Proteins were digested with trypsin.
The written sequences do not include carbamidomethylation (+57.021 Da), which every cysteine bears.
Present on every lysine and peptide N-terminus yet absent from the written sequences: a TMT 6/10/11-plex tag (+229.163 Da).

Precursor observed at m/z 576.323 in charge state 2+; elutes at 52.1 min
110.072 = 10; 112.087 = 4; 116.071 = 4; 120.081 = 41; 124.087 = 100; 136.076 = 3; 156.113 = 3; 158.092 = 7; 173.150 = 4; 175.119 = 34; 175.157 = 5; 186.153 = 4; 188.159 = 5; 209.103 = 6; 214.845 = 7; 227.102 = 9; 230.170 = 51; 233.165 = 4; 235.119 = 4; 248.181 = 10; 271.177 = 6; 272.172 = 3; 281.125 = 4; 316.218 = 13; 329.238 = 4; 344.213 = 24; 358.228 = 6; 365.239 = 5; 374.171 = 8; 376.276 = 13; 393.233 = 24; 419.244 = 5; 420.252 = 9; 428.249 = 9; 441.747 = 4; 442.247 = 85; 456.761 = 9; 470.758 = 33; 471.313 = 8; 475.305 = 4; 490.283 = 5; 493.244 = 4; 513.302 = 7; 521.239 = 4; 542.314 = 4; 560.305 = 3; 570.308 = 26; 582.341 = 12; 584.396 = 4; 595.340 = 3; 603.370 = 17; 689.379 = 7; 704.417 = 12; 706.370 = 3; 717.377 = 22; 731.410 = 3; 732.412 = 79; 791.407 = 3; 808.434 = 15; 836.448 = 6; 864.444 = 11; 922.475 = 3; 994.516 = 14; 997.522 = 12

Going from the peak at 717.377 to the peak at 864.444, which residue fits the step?
Gap 147.067: phenylalanine (F), residue mass 147.068.

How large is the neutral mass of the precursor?
Neutral mass = 2 × (m/z − 1.00728) = 1150.631 Da.

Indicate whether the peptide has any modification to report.
Nope.

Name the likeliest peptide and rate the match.
1) NPEFFIR [high, 98%]

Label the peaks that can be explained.
175.119  y1
582.341  y4
808.434  y6
344.213  b1
570.308  b3
717.377  b4
864.444  b5
158.092  y1-NH3
271.177  y2-NH3
791.407  y6-NH3
316.218  a1
542.314  a3
689.379  a4
836.448  a5
374.171  PEF internal
521.239  PEFF internal
112.087  R-NH3 immonium
120.081  F immonium
230.170  intact tag

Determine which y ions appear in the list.
y1, y4 and y6.

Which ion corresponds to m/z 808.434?
The m/z 808.434 peak is y6, meaning the last 6 residues (PEFFIR), charge 1+.